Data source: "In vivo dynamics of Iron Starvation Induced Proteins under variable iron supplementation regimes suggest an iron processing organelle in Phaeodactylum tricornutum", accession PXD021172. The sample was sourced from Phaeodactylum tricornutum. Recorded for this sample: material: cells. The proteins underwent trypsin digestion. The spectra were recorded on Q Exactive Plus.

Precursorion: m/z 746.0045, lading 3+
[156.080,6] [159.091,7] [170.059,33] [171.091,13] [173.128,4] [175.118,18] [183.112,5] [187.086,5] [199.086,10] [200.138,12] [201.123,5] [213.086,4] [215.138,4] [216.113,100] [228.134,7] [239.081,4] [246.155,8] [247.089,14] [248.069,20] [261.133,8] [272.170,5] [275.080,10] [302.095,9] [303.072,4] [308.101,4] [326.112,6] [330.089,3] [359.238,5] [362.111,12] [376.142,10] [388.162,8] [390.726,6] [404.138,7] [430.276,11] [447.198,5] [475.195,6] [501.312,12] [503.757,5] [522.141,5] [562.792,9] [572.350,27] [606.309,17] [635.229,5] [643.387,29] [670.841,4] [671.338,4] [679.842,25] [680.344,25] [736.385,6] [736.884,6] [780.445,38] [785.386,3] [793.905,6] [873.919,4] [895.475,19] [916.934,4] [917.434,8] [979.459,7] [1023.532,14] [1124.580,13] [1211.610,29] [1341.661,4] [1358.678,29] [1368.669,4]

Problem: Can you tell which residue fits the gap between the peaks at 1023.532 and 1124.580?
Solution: The residue mass of threonine (T) is 101.048, which matches the gap of 101.048.

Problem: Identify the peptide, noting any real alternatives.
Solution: (cam)-WC(cam)SC(cam)NIFSTQDHAAAAIAR [high, 85%]

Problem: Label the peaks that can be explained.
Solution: W immonium at 159.09; y1 at 175.12; int. NI-CO at 200.14; a1 at 216.11; int. NI at 228.13; y2 at 246.16; int. C(cam)S at 248.07; int. C(cam)N at 275.08; y3 at 359.24; int. SC(cam)N at 362.11; a2 at 376.14; int. C(cam)NI at 388.16; y8^2+ at 390.73; b2 at 404.14; y4 at 430.28; int. SC(cam)NI at 475.20; y5 at 501.31; y10-NH3^2+ at 503.76; int. C(cam)SC(cam)N at 522.14; y11^2+ at 562.79; y6 at 572.35; y12^2+ at 606.31; y7 at 643.39; y13-H2O^2+ at 670.84; y13-H2O^2+ isotope at 671.34; y13^2+ at 679.84; y13^2+ isotope at 680.34; y14^2+ at 736.39; y14^2+ isotope at 736.88; y8 at 780.45; y9 at 895.48; y17^2+ at 916.93; y17^2+ isotope at 917.43; y10 at 1023.53; y11 at 1124.58; y12 at 1211.61; y13-NH3 at 1341.66; y13 at 1358.68

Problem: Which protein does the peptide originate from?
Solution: Adenosylhomocysteinase (PHATRDRAFT_18319, B7FT14), residues 75 to 93.

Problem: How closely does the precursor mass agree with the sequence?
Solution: Error -1.5 ppm vs. calculated m/z 746.0056.

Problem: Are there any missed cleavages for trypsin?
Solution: None present.

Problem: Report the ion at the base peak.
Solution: The identity of the m/z 216.113 peak is a1: the first residue (W), charge 1+, minus CO.